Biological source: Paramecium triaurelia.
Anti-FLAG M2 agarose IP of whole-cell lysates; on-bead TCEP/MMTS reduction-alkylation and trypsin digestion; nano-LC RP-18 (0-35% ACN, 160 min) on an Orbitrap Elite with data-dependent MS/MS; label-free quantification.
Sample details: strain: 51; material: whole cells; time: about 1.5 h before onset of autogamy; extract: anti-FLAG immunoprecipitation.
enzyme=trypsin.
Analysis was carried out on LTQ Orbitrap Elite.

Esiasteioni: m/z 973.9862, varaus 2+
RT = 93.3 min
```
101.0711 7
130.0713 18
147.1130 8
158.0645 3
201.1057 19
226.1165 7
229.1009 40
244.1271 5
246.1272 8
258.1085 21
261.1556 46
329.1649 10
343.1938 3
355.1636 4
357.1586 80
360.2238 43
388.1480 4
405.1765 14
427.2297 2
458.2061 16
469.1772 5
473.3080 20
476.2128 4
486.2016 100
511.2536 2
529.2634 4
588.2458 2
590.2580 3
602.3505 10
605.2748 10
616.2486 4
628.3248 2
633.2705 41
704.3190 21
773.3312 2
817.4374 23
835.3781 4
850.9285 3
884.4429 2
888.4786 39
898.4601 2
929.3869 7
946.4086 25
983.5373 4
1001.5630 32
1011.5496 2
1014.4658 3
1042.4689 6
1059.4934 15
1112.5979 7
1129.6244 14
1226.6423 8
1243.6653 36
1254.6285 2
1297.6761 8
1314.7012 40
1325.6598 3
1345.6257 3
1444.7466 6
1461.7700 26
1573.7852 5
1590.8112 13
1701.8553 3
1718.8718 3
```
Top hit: (+26.02)-MAQEFANQLANTEIVNK
Confidence in the match: good, 85%
Next best: none close
Precursor error: +0.6 ppm
Share of listed intensity explained: 89%
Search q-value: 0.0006
Protein: Uncharacterized protein (PSON_ATCC_30995.1.T0880154, A0A8S1PVU4)
Protein positions: 308-324
Order not shown by the fragments: N11-T12
Peak identities: y_1 +K 147.1130, y_2 +N 261.1556, y_3 +V 360.2238, y_4 +I 473.3080, y_5 +E 602.3505, y_7 +NT 817.4374, y_8 +A 888.4786, y_9 +L 1001.5630, y_10 +Q 1129.6244, y_11 +N 1243.6653, y_12 +A 1314.7012, y_13 +F 1461.7700, y_14 +E 1590.8112, y_15 +Q 1718.8718, b_1 +(+26.02)-M 158.0645, b_2 +A 229.1009, b_3 +Q 357.1586, b_4 +E 486.2016, b_5 +F 633.2705, b_8 +ANQ 946.4086, b_9 +L 1059.4934, b_12 +ANT 1345.6257, y_2-17 244.1271, y_3-17 343.1938, y_10-17 1112.5979, y_11-17 1226.6423, y_12-17 1297.6761, y_13-17 1444.7466, y_14-17 1573.7852, y_15-17 1701.8553, y_15-18^2 850.9285, b_4-17 469.1772, b_5-17 616.2486, b_8-17 929.3869, b_9-17 1042.4689, a_2 201.1057, a_3 329.1649, a_4 458.2061, a_5 605.2748, internal QE 258.1085, internal QEF 405.1765, internal ANQL 427.2297, internal AQEF 476.2128, imm(Q) 101.0711